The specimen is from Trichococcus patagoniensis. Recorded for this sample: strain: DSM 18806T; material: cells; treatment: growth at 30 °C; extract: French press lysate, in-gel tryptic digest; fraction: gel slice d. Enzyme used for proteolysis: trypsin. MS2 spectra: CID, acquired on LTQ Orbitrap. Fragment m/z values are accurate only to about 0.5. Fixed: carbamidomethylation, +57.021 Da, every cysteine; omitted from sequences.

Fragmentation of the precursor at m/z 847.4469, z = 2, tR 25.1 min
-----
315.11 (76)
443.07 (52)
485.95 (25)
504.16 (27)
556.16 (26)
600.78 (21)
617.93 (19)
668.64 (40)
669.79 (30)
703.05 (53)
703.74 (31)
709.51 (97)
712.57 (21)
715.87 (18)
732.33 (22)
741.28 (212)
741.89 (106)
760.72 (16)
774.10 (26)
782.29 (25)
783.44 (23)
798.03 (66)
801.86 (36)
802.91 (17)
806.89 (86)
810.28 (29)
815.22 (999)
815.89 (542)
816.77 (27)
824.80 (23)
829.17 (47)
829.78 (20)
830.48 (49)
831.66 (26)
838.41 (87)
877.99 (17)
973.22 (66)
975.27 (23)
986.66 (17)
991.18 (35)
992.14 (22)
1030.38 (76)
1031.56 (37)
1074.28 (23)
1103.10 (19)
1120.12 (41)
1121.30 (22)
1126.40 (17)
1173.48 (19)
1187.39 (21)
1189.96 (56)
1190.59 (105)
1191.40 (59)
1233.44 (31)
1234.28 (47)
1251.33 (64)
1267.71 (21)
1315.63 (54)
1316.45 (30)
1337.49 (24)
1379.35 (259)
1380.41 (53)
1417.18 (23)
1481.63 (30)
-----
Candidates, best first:
1) VIGSFCGGNVM(ox)LKPAK [99%]
Mods: oxidation on M11
Calculated mass: 1692.8691 Da
Intensity explained: 31%
Bonds covered: 8 of 15
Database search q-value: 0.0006
Source protein: Small ribosomal subunit protein uS5 (rpsE, A0A2T5IP79)
Taxon: Trichococcus patagoniensis
Measured neutral mass: 1692.879 Da
Fragment ions:
315.11 → y3
443.07 → y4
556.16 → y5
1030.38 → y10
1190.59 → y11
1337.49 → y12
1481.63 → y14
741.28 → y14 2+
504.16 → b5
991.18 → b10
1251.33 → b12
1379.35 → b13
485.95 → b5-H2O
1233.44 → b12-H2O
1234.28 → b12-NH3
838.41 → precursor-H2O 2+
992.14 → b10 iso1
1031.56 → y10 iso1
1191.40 → y11 iso1
1380.41 → b13 iso1